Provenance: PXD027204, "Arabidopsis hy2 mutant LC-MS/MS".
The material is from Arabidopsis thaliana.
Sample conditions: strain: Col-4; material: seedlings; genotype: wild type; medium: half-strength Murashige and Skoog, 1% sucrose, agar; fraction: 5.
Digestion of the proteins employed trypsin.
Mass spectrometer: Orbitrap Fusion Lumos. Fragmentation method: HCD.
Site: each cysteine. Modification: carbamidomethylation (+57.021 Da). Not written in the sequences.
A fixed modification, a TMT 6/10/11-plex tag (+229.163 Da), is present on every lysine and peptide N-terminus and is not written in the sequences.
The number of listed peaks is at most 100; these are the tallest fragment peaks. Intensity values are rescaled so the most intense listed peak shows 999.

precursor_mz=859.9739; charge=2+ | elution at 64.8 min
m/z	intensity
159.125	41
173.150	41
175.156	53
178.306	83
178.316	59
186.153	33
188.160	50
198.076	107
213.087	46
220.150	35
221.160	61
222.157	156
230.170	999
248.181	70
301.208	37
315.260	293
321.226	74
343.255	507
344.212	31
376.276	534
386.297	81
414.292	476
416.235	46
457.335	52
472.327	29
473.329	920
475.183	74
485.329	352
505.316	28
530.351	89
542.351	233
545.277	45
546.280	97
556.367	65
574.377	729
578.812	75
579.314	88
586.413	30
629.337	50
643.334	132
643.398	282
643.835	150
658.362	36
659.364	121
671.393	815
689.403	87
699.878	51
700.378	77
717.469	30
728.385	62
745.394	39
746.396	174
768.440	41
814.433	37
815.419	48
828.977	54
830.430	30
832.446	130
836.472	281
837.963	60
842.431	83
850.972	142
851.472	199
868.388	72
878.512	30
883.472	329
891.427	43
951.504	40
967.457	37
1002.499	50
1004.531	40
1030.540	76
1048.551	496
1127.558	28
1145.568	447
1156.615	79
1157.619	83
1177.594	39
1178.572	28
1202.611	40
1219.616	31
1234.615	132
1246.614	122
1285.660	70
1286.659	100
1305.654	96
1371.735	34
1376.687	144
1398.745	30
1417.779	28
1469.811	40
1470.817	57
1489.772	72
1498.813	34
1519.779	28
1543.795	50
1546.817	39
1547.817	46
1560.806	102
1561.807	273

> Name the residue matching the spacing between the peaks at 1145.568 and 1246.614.
With a residue mass of 101.048, threonine (T) matches the gap of 101.046.

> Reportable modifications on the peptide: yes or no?
None.

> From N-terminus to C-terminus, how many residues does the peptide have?
12 residues in total.

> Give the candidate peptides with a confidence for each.
LAAGEPDFDTPK - 99%

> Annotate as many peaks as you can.
PD internal (213.087) | whole tag (230.170) | a1 (315.260) | b1 (343.255) | y1 (376.276) | a2 (386.297) | b2 (414.292) | a3 (457.335) | y2 (473.329) | PDFD internal (475.183) | b3 (485.329) | b4 (542.351) | y3-H2O (556.367) | y3 (574.377) | a5 (643.398) | b5 (671.393) | y4 (689.403) | b6 (768.440) | y5 (836.472) | p-H2O²⁺ (850.972) | p-H2O²⁺ iso1 (851.472) | b7 (883.472) | y6 (951.504) | b8 (1030.540) | y7 (1048.551) | b9-H2O (1127.558) | b9 (1145.568) | y8 (1177.594) | y9 (1234.615) | b10 (1246.614) | y10 (1305.654) | y11 (1376.687)

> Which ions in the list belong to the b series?
b1, b2, b3, b4, b5, b6, b7, b8, b9 and b10.

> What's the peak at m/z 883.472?
m/z 883.472 = b7; the first 7 residues (LAAGEPD), charge 1+.

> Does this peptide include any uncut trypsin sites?
The peptide contains none.